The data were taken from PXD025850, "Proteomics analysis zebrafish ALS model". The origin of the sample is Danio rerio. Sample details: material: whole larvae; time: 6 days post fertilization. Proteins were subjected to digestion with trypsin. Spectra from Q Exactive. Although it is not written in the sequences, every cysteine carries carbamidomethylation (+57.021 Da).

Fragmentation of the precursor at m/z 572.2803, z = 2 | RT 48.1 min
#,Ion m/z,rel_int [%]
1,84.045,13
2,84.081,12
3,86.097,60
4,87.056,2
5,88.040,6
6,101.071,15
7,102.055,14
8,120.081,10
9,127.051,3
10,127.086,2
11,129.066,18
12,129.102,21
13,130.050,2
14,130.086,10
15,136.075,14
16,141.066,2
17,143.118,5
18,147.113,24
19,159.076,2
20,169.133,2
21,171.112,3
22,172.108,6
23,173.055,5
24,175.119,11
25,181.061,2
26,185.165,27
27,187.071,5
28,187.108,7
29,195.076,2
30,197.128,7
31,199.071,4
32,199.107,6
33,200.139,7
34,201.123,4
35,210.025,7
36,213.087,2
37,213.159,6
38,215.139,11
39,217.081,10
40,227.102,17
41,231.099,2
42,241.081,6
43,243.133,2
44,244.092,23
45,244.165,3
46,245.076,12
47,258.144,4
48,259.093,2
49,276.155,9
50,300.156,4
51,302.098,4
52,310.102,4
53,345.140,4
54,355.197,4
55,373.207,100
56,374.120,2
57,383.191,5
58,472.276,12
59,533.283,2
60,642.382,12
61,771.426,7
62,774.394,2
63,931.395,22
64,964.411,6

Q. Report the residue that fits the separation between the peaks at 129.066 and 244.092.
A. The match is aspartate (D): gap 115.026, residue mass 115.027.

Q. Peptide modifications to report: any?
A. The answer is no.

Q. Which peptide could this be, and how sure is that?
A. AGDEEGIVPEK
How sure: 0.99

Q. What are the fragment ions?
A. 373.21: y3, 86.10: immonium L/I, 185.17: int. IV-CO, 147.11: y1, 244.09: b3, 129.10: y1-H2O, 129.07: b2, 227.10: int. PE, 101.07: a2, 102.06: immonium E, 84.05: immonium E-H2O, 472.28: y4, 84.08: immonium K-NH3, 245.08: int. DE, 642.38: y6, 130.09: y1-NH3, 217.08: int. DE-CO, 276.16: y2, 771.43: y7, 197.13: int. VP, 199.11: int. PE-CO, 241.08: int. EE-H2O, 213.16: int. IV, 88.04: immonium D, 187.07: int. EG, 143.12: int. GI-CO, 173.06: int. GD, 302.10: int. GDE, 355.20: y3-H2O, 258.14: y2-H2O, 300.16: int. EGI, 171.11: int. GI, 159.08: int. EG-CO, 374.12: int. DEE, 169.13: int. VP-CO, 231.10: int. EE-CO, 259.09: int. EE

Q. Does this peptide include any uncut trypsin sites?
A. No missed cleavages.

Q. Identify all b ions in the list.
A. b2 and b3.